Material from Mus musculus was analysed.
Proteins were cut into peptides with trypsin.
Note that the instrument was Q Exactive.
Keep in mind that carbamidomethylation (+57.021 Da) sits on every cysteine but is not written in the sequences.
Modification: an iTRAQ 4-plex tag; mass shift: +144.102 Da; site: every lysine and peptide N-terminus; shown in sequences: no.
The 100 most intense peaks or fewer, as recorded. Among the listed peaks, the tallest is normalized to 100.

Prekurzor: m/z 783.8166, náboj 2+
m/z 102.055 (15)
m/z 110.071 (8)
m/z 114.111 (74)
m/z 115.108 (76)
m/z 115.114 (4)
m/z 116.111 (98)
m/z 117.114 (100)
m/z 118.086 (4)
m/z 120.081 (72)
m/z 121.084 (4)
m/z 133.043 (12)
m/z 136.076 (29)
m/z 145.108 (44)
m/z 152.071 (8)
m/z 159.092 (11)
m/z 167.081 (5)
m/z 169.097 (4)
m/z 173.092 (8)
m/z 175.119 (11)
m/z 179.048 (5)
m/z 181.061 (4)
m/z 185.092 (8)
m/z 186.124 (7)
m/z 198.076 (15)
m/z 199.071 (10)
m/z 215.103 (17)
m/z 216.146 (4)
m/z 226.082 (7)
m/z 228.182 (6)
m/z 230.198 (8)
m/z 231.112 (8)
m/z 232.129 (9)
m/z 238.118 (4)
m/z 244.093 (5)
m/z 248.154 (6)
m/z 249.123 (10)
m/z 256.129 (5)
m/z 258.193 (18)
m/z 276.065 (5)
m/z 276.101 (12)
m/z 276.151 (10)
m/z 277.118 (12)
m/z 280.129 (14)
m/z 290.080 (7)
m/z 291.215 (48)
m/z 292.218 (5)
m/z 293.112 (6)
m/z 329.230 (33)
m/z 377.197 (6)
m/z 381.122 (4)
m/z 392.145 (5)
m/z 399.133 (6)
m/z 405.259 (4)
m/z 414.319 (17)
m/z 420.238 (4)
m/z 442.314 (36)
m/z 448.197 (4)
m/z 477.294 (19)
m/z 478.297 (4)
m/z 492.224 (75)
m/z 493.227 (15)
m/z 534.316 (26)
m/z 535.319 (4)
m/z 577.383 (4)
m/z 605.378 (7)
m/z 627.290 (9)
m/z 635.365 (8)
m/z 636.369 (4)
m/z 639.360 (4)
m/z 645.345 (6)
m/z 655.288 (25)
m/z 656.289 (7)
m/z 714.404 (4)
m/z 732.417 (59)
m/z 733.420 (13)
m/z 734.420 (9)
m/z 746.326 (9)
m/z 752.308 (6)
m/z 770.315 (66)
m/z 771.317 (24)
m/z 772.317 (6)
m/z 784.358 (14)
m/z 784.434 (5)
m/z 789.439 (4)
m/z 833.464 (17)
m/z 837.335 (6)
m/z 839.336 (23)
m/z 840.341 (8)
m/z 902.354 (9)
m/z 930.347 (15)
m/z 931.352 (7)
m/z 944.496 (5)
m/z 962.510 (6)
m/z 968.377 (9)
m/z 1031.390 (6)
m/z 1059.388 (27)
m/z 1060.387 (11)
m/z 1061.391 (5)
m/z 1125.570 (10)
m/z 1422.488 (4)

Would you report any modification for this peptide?
No, none.

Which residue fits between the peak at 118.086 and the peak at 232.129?
Delta = 114.043; match: asparagine (N) (residue mass 114.043).

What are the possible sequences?
MTDYDCEFENV
Reliability: 99%
Other contenders: none found

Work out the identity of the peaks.
tag reporter	117.114
tag reporter	116.111
tag reporter	115.108
b3	492.224
tag reporter	114.111
immonium F	120.081
b5	770.315
whole tag	145.108
immonium Y	136.076
b7	1059.388
b4	655.288
b5 isotope	771.317
y2-NH3	215.103
immonium E	102.055
b3 isotope	493.227
b6	930.347
immonium C(cam)	133.043
b7 isotope	1060.387
b1	276.151
y2	232.129
a4	627.290
a6	902.354
b4 isotope	656.289
b6 isotope	931.352
a7	1031.390
b2	377.197
b5-H2O	752.308
a1	248.154
b5 2nd isotope	772.317
b7 2nd isotope	1061.391
y1	118.086
tag reporter	115.114
immonium F isotope	121.084

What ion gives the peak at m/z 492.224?
The ion observed at m/z 492.224 is b3. It represents the first 3 residues (MTD), charge 1+.

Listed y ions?
y1 and y2.

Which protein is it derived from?
Dermatopontin (Dpt, Q9QZZ6), residues 191 to 201.

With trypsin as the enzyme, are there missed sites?
No.